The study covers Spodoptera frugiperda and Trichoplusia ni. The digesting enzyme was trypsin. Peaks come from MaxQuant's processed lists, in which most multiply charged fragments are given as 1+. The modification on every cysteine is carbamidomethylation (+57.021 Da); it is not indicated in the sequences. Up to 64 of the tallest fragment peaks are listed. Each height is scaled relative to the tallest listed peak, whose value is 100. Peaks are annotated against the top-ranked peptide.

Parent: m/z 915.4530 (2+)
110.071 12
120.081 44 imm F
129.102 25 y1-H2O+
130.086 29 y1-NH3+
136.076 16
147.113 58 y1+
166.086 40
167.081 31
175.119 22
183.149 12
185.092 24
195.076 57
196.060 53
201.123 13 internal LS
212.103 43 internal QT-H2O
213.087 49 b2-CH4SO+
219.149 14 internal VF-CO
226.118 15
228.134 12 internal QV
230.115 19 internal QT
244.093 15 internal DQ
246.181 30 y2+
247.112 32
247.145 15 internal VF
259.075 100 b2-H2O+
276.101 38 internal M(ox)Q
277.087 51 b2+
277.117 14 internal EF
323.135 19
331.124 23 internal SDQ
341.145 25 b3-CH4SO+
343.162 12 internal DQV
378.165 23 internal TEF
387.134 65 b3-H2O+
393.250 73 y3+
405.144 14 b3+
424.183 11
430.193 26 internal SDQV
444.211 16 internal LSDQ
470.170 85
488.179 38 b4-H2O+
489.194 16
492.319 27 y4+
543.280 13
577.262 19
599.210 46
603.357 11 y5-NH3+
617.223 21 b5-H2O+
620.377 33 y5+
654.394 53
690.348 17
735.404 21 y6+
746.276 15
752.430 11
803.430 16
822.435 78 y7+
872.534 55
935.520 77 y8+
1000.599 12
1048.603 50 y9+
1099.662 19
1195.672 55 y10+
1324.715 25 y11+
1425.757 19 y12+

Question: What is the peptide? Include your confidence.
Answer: EM(ox)QTEFLLSDQVFVK
Confidence: almost certain, 99%